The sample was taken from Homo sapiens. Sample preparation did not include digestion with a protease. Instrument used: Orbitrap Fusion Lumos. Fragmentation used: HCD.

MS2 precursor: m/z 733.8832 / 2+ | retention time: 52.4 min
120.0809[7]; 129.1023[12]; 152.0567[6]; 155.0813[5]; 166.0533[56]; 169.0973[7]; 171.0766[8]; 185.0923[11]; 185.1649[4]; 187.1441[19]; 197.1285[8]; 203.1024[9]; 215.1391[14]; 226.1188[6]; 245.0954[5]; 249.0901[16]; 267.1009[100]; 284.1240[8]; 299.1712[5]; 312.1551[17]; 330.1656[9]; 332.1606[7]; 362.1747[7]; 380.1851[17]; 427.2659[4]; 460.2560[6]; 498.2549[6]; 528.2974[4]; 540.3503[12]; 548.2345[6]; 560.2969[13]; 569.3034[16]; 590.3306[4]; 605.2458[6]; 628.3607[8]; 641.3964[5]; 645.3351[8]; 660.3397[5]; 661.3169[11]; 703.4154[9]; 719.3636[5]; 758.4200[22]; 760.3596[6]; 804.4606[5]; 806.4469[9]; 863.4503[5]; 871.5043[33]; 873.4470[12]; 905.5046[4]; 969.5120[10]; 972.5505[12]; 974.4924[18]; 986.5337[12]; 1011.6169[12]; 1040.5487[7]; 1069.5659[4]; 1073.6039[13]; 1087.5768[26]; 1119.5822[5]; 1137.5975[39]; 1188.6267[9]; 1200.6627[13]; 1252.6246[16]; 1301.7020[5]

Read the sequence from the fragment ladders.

Precursor m/z 733.8832 at 2+ works out to 1465.752 Da neutral mass.

y series, read from the C-terminus, beginning at water plus a proton (19.018):
y1 166.0533: +147.0355 = M(+15.99)
y2 267.1009: +101.0476 = T
y3 380.1851: +113.0842 = L/I
y 806.4469: +426.2618 = an unresolved gap
y 969.5120: +163.0651 = Y
y 1040.5487: +71.0367 = A
y 1137.5975: +97.0488 = P
y 1252.6246: +115.0271 = D
Interval from the last y ion to the full peptide (MH+): 214.13 = maybe L/I + T; order not shown

b ions: N-terminus first, starting mass one proton (1.007):
b2 215.1391: +214.1318 = maybe L/I + T; order not shown
b3 330.1656: +115.0265 = D
b5 498.2549: +168.0893 = maybe A + P; order not shown
b6 661.3169: +163.0620 = Y
b 974.4924: +313.1755 = an unresolved gap
b 1087.5768: +113.0844 = L/I
b 1200.6627: +113.0859 = L/I
b 1301.7020: +101.0393 = T
Beyond the last b ion, up to the whole peptide (MH+, less water): 147.05 = M(+15.99)

Sequence with mass gaps: [gap 214.1318]DPAY[gap 313.1755]LLTM(ox). L = Leu or Ile.

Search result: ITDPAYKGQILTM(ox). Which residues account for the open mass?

IT accounts for the 214.1318 gap (calc. 214.132).
KGQ accounts for the 313.1755 gap (calc. 313.175).
Its calculated mass is 1465.749 Da, and the precursor gives 1465.752.

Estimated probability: 0.99
Ion assignments: y1 = 166.0533; int PA = 169.0973; a2 = 187.1441; b2-H2O = 197.1285; y2-CH4SO = 203.1024; b2 = 215.1391; y2-H2O = 249.0901; y2 = 267.1009; int DPA = 284.1240; int GQI = 299.1712; b3-H2O = 312.1551; b3 = 330.1656; int PAY = 332.1606; y3-H2O = 362.1747; y3 = 380.1851; int KGQI = 427.2659; int PAYK = 460.2560; b5 = 498.2549; y10-H2O 2+ = 560.2969; y10 2+ = 569.3034; int PAYKGQ = 645.3351; y6-H2O = 660.3397; b6 = 661.3169; y7 = 806.4469; y8-CH4SO = 905.5046; y8 = 969.5120; b9 = 974.4924; y9 = 1040.5487; b10-H2O = 1069.5659; y10-CH4SO = 1073.6039; b10 = 1087.5768; y10-H2O = 1119.5822; y10 = 1137.5975; y11-CH4SO = 1188.6267; b11 = 1200.6627; y11 = 1252.6246; b12 = 1301.7020